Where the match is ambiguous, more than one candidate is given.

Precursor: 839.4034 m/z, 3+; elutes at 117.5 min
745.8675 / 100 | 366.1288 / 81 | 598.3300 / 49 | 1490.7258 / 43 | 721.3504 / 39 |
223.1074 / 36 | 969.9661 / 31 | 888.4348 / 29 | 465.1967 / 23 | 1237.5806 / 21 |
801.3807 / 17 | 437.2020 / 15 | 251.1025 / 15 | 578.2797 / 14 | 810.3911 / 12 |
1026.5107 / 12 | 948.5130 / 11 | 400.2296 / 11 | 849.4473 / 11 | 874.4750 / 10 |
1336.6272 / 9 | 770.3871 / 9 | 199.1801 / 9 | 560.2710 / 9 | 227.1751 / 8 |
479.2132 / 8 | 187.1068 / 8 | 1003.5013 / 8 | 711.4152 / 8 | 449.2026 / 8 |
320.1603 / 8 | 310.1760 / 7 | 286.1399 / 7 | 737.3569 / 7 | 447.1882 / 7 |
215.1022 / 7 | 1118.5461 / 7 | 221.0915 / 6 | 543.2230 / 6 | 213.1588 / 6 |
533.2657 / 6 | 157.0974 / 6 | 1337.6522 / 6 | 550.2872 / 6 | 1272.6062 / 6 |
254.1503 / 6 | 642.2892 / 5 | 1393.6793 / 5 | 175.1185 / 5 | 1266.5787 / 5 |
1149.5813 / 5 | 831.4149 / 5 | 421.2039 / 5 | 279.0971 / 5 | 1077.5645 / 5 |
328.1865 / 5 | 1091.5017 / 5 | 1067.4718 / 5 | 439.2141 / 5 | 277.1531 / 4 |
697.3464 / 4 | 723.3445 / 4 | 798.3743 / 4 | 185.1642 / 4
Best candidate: SYDVLYGVEPGVC[Carbamidomethyl]EVKPGQEYK [secure, 99%]
Mods: carbamidomethylation on C13
Intensity explained: 78%
Observed mass: 2515.188 Da
Peptide ends: one end was not made by the enzyme
Order taken from the database: S1-Y2, G11-V12, P17-Q19, Y21-K22
Annotated peaks:
745.8675 / 100 "y(13)²⁺" | 366.1288 / 81 "b(3)" | 598.3300 / 49 "unknown" | 1490.7258 / 43 "y(13)" | 721.3504 / 39 "y(6)" |
223.1074 / 36 "a(2)" | 969.9661 / 31 "y(17)²⁺" | 888.4348 / 29 "y(16)²⁺" | 465.1967 / 23 "b(4)" | 1237.5806 / 21 "y(10)" |
801.3807 / 17 "y(14)-H2O²⁺" | 437.2020 / 15 "a(4)" | 251.1025 / 15 "b(2)" | 578.2797 / 14 "b(5)" | 810.3911 / 12 "y(14)²⁺" |
1026.5107 / 12 "y(18)²⁺" | 948.5130 / 11 "y(8)" | 400.2296 / 11 "unknown" | 849.4473 / 11 "y(7)" | 874.4750 / 10 "unknown" |
1336.6272 / 9 "unknown" | 770.3871 / 9 "unknown" | 199.1801 / 9 "unknown" | 560.2710 / 9 "b(5)-H2O" | 227.1751 / 8 "unknown" |
479.2132 / 8 "unknown" | 187.1068 / 8 "int DV-CO" | 1003.5013 / 8 "unknown" | 711.4152 / 8 "unknown" | 449.2026 / 8 "int YGVE" |
320.1603 / 8 "int YGV" | 310.1760 / 7 "y(2)" | 286.1399 / 7 "int GVE" | 737.3569 / 7 "y(13)-NH3²⁺" | 447.1882 / 7 "b(4)-H2O" |
215.1022 / 7 "int DV" | 1118.5461 / 7 "unknown" | 221.0915 / 6 "int YG" | 543.2230 / 6 "int PGVC[Carbamidomethyl]E" | 213.1588 / 6 "int VL" |
533.2657 / 6 "unknown" | 157.0974 / 6 "int GV" | 1337.6522 / 6 "unknown" | 550.2872 / 6 "a(5)" | 1272.6062 / 6 "unknown" |
254.1503 / 6 "int PGV" | 642.2892 / 5 "int PGVC[Carbamidomethyl]EV" | 1393.6793 / 5 "y(12)" | 175.1185 / 5 "unknown" | 1266.5787 / 5 "unknown" |
1149.5813 / 5 "unknown" | 831.4149 / 5 "unknown" | 421.2039 / 5 "y(3)-H2O" | 279.0971 / 5 "int YD" | 1077.5645 / 5 "y(9)" |
328.1865 / 5 "int DVL" | 1091.5017 / 5 "unknown" | 1067.4718 / 5 "unknown" | 439.2141 / 5 "y(3)" | 277.1531 / 4 "int LY" |
697.3464 / 4 "y(12)²⁺" | 723.3445 / 4 "unknown" | 798.3743 / 4 "b(7)" | 185.1642 / 4 "int VL-CO"

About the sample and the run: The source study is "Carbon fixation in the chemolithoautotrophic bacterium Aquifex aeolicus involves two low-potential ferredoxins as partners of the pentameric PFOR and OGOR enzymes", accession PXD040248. Taxonomy: Aquifex aeolicus. Sample details: strain: VF5; material: cells; medium: SME mineral medium with thiosulfate under H2/CO2; time: late exponential phase; extract: total protein extract (5% SDS), S-Trap digestion. Proteins were digested with trypsin. Instrument: Q Exactive (fragmentation by HCD).